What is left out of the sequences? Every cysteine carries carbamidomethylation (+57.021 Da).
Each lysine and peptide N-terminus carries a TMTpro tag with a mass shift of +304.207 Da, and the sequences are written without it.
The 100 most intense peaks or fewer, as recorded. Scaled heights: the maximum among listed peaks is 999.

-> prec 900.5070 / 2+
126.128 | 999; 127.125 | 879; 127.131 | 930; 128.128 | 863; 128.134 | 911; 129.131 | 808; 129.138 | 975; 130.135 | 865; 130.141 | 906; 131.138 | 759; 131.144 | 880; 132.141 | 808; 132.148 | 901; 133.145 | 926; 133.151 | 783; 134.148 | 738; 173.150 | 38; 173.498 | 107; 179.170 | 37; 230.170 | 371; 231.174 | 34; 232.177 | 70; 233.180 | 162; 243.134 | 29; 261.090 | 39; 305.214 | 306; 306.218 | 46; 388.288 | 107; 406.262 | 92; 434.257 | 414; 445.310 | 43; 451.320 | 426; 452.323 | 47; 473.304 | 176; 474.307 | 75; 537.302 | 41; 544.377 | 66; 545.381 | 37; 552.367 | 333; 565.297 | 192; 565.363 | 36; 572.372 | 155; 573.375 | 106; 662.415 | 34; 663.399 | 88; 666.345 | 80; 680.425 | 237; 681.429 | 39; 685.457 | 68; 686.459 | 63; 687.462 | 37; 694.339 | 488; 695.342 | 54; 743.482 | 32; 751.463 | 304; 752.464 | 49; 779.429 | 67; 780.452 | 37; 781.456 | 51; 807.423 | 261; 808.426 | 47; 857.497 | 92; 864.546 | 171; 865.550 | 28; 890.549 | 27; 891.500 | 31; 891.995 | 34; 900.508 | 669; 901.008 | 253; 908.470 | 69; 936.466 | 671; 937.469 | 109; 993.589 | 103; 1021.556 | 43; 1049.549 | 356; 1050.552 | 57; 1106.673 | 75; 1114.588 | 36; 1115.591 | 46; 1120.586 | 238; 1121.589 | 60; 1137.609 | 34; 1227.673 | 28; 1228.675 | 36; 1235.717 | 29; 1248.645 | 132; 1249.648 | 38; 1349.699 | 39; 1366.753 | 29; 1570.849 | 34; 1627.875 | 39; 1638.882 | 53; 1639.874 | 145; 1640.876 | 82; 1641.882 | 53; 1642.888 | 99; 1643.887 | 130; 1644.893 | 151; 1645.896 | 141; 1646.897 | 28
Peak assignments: {"451.320": "y1", "552.367": "y2", "680.425": "y3", "751.463": "y4", "864.546": "y5", "993.589": "y6", "1106.673": "y7", "1235.717": "y8", "1366.753": "y9", "434.257": "b1", "565.297": "b2", "694.339": "b3", "807.423": "b4", "936.466": "b5", "1049.549": "b6", "1120.586": "b7", "1248.645": "b8", "1349.699": "b9", "662.415": "y3-H2O", "663.399": "y3-NH3", "406.262": "a1", "537.302": "a2", "666.345": "a3", "779.429": "a4", "908.470": "a5", "1021.556": "a6", "891.500": "parent-H2O^2", "900.508": "parent^2", "243.134": "internal EL", "261.090": "internal ME", "305.214": "cleaved tag", "126.128": "tag reporter", "127.125": "tag reporter", "127.131": "tag reporter", "128.128": "tag reporter", "128.134": "tag reporter", "129.131": "tag reporter", "129.138": "tag reporter", "130.135": "tag reporter", "130.141": "tag reporter", "131.138": "tag reporter", "131.144": "tag reporter", "132.141": "tag reporter", "132.148": "tag reporter", "133.145": "tag reporter", "133.151": "tag reporter", "134.148": "tag reporter", "306.218": "cleaved tag M+1", "452.323": "y1 M+1", "681.429": "y3 M+1", "695.342": "b3 M+1", "752.464": "y4 M+1", "808.426": "b4 M+1", "865.550": "y5 M+1", "891.995": "parent-H2O^2 M+1", "901.008": "parent^2 M+1", "937.469": "b5 M+1", "1050.552": "b6 M+1", "1121.589": "b7 M+1", "1249.648": "b8 M+1"}
Peptide: EMELELAQTK [secure, 99%]
Molecular formula: C66[13C]14H136N14[15N]4O25S; Precursor mass error: -0.1 ppm; Share of listed intensity explained: 87%; Bond coverage: 9 of 9; Precursor neutral mass: 1798.999 Da; Stretches of unproven order: none

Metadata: Taxon: Rattus norvegicus. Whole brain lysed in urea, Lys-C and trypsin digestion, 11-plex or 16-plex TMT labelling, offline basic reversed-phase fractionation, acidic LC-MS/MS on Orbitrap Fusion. The sample: material: whole brain. Protease for the digest: trypsin. Acquired on Orbitrap Fusion with HCD.